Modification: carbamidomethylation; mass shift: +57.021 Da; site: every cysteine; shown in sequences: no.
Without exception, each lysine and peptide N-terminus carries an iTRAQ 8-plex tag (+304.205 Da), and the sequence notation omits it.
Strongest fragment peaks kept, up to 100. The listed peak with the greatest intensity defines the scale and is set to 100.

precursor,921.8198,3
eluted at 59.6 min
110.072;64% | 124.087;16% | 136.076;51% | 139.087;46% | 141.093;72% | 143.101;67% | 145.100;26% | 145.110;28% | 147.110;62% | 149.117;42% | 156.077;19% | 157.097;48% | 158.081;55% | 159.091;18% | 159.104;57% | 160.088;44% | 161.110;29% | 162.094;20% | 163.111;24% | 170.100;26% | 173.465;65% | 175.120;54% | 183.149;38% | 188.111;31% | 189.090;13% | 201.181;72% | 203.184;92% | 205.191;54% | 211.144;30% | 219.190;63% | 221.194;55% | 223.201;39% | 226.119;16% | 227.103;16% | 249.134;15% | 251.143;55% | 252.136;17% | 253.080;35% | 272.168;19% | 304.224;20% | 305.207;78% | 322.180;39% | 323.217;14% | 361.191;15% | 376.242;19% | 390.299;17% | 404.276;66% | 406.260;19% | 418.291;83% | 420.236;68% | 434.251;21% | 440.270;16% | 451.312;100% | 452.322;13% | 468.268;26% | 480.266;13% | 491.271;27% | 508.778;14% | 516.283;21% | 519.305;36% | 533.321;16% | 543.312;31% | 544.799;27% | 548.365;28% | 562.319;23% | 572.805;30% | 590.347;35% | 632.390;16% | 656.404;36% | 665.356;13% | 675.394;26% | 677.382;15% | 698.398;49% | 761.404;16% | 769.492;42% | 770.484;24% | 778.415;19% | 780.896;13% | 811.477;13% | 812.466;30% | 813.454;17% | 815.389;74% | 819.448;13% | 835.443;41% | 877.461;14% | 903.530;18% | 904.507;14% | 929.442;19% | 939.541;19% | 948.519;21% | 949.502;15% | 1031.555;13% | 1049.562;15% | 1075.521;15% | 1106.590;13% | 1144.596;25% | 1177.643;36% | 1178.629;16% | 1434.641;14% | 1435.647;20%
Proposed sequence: EQLHFGQPSSYFVQLPQAVQR 90%
Formula: C119[13C]7H191N34[15N]O35
Theoretical neutral mass: 2762.4447 Da
Bond coverage: 11 of 20
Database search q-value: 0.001
Stretches of unproven order: P8-V13, P16-Q20
Peaks accounted for: 110.07 -> H immonium; 136.08 -> Y immonium; 175.12 -> y1; 406.26 -> a1; 434.25 -> b1; 480.27 -> b5^2; 508.78 -> b6^2; 562.32 -> b2; 572.81 -> b7^2; 675.39 -> b3; 698.40 -> y6; 780.90 -> b11-18^2; 811.48 -> y7; 812.47 -> b4; 939.54 -> y8; 1144.60 -> b7

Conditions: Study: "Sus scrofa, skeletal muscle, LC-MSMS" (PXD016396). Species: Sus scrofa domesticus. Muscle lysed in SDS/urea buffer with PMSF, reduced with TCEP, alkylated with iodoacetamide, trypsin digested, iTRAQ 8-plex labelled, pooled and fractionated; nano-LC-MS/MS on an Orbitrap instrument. Conditions of this sample: run type: fraction series; strain: Duroc x Landrace x Large White crossbred; material: longissimus dorsi skeletal muscle; multiplexed diets: control (1.31% lysine), lysine deficiency (0.83% lysine), lysine rescue, pooled reference; fraction: 12. Protein cleavage by trypsin. Fragmentation: HCD; instrument: Orbitrap Fusion.